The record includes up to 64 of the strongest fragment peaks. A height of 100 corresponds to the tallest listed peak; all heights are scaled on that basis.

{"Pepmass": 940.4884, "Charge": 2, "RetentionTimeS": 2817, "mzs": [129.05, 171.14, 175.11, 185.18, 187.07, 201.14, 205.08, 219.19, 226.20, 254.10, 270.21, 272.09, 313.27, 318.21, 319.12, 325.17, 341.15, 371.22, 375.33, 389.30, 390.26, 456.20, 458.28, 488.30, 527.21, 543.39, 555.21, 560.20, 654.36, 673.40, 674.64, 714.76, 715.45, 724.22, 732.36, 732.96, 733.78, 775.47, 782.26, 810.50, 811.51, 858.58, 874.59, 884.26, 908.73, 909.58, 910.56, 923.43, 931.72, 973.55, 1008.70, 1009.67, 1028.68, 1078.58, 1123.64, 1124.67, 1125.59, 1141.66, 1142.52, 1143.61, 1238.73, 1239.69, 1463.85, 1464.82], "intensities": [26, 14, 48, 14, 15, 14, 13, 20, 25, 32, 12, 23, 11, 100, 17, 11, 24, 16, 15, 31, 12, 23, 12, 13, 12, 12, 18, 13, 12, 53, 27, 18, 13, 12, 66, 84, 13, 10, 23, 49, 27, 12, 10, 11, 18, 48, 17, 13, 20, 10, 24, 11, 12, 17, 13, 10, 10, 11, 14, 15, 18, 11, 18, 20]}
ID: IGM[Oxidation]VPQDDVVHGQLTVR
Certainty: confident
Mods: oxidation on M3; Chemical formula: C80H134N24O26S; Calculated monoisotopic mass: 1878.9622 Da; Precursor error: +0.0 ppm; Intensity explained: 48%; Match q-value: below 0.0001; Measured neutral mass: 1878.962 Da
Fragment assignments:
- b2, 171.14
- y1, 175.11
- b3, 318.21
- y3, 375.33
- a4, 389.30
- y4, 488.30
- y6, 673.40
- y13^2, 732.36
- y14^2, 782.26
- y7, 810.50
- y7 13C, 811.51
- y16^2, 884.26
- y8, 909.58
- y8 13C, 910.56
- prec-H2O^2, 931.72
- y9, 1008.70
- y9 13C, 1009.67
- y10, 1123.64
- y10 13C, 1124.67
- y11, 1238.73
- y11 13C, 1239.69
- y13, 1463.85
- y13 13C, 1464.82

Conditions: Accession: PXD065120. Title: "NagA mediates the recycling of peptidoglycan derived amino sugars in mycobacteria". The biological source of the sample is Mycolicibacterium smegmatis. The sample: material: whole cells; medium: Middlebrook 7H9; time: mid-exponential phase (OD600 0.8); genotype: nagA deletion mutant. The proteins underwent trypsin digestion. Instrument of acquisition: Orbitrap Fusion. Fragment m/z values are accurate only to about 0.5.